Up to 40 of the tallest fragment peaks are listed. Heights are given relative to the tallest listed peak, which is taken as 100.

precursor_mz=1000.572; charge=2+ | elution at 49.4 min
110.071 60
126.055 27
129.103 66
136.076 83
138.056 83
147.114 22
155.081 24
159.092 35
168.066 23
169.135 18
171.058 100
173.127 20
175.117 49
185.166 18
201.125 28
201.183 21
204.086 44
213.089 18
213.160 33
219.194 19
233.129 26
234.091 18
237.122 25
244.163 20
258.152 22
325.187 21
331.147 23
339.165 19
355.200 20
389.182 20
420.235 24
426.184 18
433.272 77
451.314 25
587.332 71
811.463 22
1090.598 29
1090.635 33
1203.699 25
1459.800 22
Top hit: [iTRAQ8plex]-QPALDVLYDVMK[iTRAQ8plex] - tentative, 55%; [iTRAQ8plex]-RHC[Carbamidomethyl]VVRQLMVLER - speculative, 10%
More than one peptide fits the precursor and some of the fragments.
Ion assignments for the leading candidate:
110.071 60 unassigned
126.055 27 unassigned
129.103 66 unassigned
136.076 83 immonium Y
138.056 83 unassigned
147.114 22 unassigned
155.081 24 unassigned
159.092 35 unassigned
168.066 23 unassigned
169.135 18 unassigned
171.058 100 unassigned
173.127 20 unassigned
175.117 49 unassigned
185.166 18 unassigned
201.125 28 unassigned
201.183 21 unassigned
204.086 44 unassigned
213.089 18 unassigned
213.160 33 unassigned
219.194 19 unassigned
233.129 26 unassigned
234.091 18 unassigned
237.122 25 unassigned
244.163 20 unassigned
258.152 22 unassigned
325.187 21 unassigned
331.147 23 unassigned
339.165 19 unassigned
355.200 20 unassigned
389.182 20 unassigned
420.235 24 unassigned
426.184 18 unassigned
433.272 77 b1
451.314 25 y1
587.332 71 unassigned
811.463 22 b5-H2O
1090.598 29 unassigned
1090.635 33 unassigned
1203.699 25 unassigned
1459.800 22 unassigned

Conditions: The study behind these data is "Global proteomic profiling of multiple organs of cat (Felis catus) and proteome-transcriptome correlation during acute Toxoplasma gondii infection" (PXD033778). In terms of species, the sample is from Felis catus. Sample details: time: 7 days post-infection. Proteins were cut into peptides with trypsin. Run on TripleTOF 5600.